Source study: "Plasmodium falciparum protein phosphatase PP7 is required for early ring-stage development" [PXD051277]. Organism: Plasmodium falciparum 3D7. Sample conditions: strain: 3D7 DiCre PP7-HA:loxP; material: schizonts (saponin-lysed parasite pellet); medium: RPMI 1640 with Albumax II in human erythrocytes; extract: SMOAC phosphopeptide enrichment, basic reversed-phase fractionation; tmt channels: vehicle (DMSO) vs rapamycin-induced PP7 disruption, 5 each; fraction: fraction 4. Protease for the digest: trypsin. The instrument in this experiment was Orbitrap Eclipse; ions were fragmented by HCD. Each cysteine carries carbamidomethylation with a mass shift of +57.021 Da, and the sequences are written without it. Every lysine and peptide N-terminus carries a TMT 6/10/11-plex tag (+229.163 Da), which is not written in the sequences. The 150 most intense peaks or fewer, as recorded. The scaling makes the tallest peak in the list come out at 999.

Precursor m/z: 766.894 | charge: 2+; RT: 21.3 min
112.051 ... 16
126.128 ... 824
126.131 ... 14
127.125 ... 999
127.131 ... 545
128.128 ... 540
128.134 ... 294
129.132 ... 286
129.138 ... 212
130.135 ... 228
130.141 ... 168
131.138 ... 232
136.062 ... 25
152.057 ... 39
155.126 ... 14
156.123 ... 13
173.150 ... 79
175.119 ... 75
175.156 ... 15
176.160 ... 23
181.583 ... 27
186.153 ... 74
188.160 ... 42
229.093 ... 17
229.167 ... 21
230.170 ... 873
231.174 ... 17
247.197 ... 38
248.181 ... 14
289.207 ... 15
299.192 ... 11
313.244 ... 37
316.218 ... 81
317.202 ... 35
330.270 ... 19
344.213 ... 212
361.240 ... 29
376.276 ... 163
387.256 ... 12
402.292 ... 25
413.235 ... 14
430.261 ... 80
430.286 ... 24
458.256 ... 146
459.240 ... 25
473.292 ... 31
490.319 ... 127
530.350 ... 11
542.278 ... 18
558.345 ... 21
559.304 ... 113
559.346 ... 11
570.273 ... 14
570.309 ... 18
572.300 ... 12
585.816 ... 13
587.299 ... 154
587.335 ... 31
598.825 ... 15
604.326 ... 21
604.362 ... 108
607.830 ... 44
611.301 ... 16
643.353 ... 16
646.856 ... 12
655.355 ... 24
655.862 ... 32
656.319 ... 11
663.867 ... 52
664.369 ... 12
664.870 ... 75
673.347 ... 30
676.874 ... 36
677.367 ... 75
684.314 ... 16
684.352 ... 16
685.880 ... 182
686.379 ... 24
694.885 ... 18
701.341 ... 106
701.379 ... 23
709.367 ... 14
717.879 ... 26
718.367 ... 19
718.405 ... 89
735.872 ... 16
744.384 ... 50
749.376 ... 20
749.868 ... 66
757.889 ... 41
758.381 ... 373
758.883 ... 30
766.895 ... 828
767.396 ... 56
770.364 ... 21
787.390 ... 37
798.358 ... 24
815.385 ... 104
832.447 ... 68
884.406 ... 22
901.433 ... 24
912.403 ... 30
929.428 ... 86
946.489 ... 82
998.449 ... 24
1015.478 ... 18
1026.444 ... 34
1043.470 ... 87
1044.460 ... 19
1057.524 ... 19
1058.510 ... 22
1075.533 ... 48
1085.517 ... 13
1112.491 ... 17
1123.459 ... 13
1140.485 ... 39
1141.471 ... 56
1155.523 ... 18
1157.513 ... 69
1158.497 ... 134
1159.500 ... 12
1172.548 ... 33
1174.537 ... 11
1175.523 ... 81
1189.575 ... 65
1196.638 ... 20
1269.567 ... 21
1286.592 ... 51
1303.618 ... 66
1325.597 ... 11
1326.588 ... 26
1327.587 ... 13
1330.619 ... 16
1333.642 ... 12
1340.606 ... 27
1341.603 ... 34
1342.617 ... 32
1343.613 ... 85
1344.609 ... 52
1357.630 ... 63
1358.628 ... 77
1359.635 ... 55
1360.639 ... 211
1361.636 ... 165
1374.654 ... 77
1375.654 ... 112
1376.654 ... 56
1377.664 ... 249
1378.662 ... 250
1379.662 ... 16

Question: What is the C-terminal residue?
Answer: Residue: lysine (K).

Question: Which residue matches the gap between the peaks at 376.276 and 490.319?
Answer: Here the gap is 114.043, a match for asparagine (N) with its residue mass of 114.043.

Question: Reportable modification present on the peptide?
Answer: No modification to report.

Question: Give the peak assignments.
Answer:
ion	m/z
y_1 +K	376.276
y_2 +N	490.319
y_3 +N	604.362
y_4 +N	718.405
y_5 +N	832.447
y_6 +N	946.489
y_7 +E	1075.533
y_8 +N	1189.575
b_1 +N	344.213
b_2 +N	458.256
b_3 +E	587.299
b_4 +N	701.341
b_5 +N	815.385
b_6 +N	929.428
b_7 +N	1043.470
b_8 +N	1157.513
y_2-NH3	473.292
y_3-NH3	587.335
y_4-NH3	701.379
y_7-H2O	1057.524
y_7-NH3	1058.510
y_8-NH3	1172.548
b_3-NH3	570.273
b_4-NH3	684.314
b_5-NH3	798.358
b_6-NH3	912.403
b_7-NH3	1026.444
b_8-NH3	1140.485
a_1	316.218
a_2	430.261
a_3	559.304
a_4	673.347
a_5	787.390
a_6	901.433
a_7	1015.478
p-H2O(2+)	757.889
p-NH3(2+)	758.381
p(2+)	766.895
tag ion	230.170
tag reporter	126.128
tag reporter	126.131
tag reporter	127.125
tag reporter	127.131
tag reporter	128.128
tag reporter	128.134
tag reporter	129.132
tag reporter	129.138
tag reporter	130.135
tag reporter	130.141
tag reporter	131.138
tag ion M+1	231.174
p-NH3(2+) M+1	758.883
p(2+) M+1	767.396

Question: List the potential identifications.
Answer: NNENNNNNK
Assignment confidence: 0.99